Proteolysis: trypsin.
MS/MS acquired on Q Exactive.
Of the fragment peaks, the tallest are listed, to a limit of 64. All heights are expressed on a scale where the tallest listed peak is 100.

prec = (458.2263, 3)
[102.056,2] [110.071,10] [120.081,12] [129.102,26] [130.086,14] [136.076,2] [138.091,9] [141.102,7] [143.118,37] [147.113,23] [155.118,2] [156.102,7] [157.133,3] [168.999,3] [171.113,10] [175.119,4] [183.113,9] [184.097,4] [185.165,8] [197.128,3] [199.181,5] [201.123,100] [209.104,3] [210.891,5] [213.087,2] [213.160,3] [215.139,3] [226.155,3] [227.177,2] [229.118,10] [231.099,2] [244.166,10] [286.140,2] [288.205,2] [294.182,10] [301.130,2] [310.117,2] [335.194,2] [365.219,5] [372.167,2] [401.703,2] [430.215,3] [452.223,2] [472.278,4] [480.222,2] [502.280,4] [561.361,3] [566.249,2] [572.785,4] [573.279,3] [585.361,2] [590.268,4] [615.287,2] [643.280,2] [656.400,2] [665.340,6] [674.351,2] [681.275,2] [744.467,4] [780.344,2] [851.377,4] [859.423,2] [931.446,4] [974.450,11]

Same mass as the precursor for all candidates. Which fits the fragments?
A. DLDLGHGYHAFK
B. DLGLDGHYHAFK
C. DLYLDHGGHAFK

Which one? B, DLGLDGHYHAFK. b and y ion matches: 10 for A, 13 for B and 7 for C.

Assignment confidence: 0.99
Peak annotations: 110.071 is imm(H); 120.081 is imm(F); 129.102 is y1-H2O+; 130.086 is y1-NH3+; 136.076 is imm(Y); 143.118 is LG-CO internal; 147.113 is y1+; 171.113 is LG internal; 183.113 is y3++; 201.123 is a2+; 209.104 is HA internal; 229.118 is b2+; 286.140 is b3+; 294.182 is y2+; 301.130 is HY internal; 310.117 is DGH internal; 365.219 is y3+; 372.167 is YHA internal; 401.703 is y6++; 430.215 is y7++; 452.223 is precursor-H2O+++; 502.280 is y4+; 572.785 is y10++; 665.340 is y5+; 859.423 is y7+; 974.450 is y8+